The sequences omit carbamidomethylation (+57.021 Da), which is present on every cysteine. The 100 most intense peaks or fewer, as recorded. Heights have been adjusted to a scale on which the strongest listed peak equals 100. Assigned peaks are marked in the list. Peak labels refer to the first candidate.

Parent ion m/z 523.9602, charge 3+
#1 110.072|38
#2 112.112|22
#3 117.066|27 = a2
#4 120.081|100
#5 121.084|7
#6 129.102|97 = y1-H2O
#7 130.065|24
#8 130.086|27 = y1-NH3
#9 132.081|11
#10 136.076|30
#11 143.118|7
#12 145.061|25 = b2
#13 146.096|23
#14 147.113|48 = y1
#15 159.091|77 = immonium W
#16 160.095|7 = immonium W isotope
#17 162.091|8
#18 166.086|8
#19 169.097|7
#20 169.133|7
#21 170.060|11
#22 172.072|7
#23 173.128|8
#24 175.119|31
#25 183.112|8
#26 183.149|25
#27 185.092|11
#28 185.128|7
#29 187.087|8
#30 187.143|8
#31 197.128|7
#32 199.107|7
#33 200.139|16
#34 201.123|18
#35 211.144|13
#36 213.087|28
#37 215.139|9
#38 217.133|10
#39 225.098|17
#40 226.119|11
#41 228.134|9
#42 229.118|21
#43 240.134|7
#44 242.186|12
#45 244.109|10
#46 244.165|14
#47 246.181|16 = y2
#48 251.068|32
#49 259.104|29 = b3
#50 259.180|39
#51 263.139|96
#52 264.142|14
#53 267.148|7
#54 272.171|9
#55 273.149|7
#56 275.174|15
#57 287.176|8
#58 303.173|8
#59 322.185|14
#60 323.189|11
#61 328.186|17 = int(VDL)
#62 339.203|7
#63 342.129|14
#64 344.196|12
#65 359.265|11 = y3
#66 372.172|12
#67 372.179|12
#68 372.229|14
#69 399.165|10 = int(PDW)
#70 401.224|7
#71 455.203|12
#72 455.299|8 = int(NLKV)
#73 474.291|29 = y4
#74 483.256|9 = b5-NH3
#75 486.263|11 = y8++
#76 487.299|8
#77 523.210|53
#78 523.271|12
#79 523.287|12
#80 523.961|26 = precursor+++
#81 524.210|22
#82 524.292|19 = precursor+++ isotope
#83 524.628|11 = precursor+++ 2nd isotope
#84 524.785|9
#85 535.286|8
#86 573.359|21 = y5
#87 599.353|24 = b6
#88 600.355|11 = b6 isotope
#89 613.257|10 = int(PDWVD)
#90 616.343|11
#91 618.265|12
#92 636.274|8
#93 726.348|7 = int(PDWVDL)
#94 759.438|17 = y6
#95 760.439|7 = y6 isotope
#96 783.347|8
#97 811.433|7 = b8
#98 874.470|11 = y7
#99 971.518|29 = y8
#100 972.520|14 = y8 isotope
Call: SGNLKVPDWVDLVK
Assignment confidence: firm
Alternatives: nothing close
Mods: none | Calculated monoisotopic mass: 1568.8562 Da | Error: +1.6 ppm | Explained intensity: 37% | Backbone bonds with an ion: 10 of 13 | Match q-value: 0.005

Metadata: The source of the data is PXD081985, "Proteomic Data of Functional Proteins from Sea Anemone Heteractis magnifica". Tissue lysed in urea buffer with protease inhibitors, 10 kDa ultrafiltration, TCEP reduction, iodoacetamide alkylation, acetone precipitation, trypsin digestion, C18 desalting; Easy-nanoLC 1200 with Q Exactive Plus, positive mode, HCD data-dependent acquisition. Recorded for this sample: organism: Heteractis magnifica; material: tentacle tissue. The proteins had been digested by trypsin. Fragmentation by HCD.